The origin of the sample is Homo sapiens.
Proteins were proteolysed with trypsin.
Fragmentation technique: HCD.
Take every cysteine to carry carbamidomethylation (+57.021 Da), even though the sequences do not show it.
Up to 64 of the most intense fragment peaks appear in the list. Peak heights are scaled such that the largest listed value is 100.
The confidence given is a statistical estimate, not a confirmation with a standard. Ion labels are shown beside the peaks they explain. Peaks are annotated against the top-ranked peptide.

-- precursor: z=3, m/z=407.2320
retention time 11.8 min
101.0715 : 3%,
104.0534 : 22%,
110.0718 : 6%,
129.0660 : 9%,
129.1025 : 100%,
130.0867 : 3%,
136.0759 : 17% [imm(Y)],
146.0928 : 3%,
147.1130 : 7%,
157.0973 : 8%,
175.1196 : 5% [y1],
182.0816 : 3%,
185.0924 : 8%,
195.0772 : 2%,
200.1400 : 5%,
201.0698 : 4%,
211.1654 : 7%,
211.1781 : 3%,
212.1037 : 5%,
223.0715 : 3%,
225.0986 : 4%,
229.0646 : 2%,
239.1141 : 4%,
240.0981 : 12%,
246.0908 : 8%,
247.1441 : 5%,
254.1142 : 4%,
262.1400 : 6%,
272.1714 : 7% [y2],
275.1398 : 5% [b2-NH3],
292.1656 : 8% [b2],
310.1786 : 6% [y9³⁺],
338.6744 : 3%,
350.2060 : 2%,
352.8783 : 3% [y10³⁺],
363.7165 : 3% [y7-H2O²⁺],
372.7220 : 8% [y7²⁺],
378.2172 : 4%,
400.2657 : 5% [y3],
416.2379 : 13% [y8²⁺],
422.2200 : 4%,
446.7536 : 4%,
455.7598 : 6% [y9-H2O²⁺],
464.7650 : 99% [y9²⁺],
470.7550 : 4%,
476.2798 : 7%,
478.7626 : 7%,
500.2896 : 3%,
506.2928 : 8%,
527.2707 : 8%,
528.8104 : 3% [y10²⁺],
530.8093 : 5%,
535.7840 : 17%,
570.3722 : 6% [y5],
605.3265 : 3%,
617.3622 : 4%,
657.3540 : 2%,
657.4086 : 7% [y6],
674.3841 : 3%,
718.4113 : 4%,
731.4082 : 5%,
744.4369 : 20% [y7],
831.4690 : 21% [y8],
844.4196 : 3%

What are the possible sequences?
1) YKPSSSGLKPR, probability 99%